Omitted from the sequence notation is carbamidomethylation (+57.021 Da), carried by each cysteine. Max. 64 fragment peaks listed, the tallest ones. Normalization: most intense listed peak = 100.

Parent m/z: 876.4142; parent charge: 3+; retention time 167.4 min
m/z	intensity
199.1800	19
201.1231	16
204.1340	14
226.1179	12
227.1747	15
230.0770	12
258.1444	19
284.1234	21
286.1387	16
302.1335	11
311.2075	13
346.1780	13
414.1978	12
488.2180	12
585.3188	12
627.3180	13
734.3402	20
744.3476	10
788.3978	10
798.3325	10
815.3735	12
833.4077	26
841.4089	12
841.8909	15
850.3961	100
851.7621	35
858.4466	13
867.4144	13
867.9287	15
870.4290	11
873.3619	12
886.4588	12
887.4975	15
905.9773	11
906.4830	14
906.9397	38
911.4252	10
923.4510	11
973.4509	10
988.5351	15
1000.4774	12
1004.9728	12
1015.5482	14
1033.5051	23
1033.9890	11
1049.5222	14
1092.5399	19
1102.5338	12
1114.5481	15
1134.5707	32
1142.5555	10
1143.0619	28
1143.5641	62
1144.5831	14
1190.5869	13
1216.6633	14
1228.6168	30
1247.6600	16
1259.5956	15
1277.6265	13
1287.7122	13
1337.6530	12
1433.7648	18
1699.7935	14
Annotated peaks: 284.1234 [b3-H2O]; 286.1387 [internal LDG]; 302.1335 [b3]; 627.3180 [y5]; 744.3476 [y14++]; 798.3325 [b7-NH3]; 815.3735 [b7]; 841.8909 [y16-NH3++]; 850.3961 [y16++]; 906.9397 [y17++]; 911.4252 [b8-NH3]; 1259.5956 [y12]; 1699.7935 [y16]
Top hit: ATEVNNWLPDLDGTNTTSAHDLSR, high, 90%
Modified residues: none | Molecular formula: C110H171N33O42 | Monoisotopic mass: 2626.2259 Da | Precursor error: -2.0 ppm | Matched intensity: 26% | Cleavages seen: 6 of 23 | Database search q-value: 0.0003 | Precursor neutral mass: 2626.221 Da

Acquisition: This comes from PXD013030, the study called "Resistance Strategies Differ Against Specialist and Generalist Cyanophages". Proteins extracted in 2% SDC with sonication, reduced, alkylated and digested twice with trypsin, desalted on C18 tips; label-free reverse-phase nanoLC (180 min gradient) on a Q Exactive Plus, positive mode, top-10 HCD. Sample details: organism: Synechococcus; treatment: cyanophage infection. Enzyme used for proteolysis: trypsin. The data were collected using HCD fragmentation.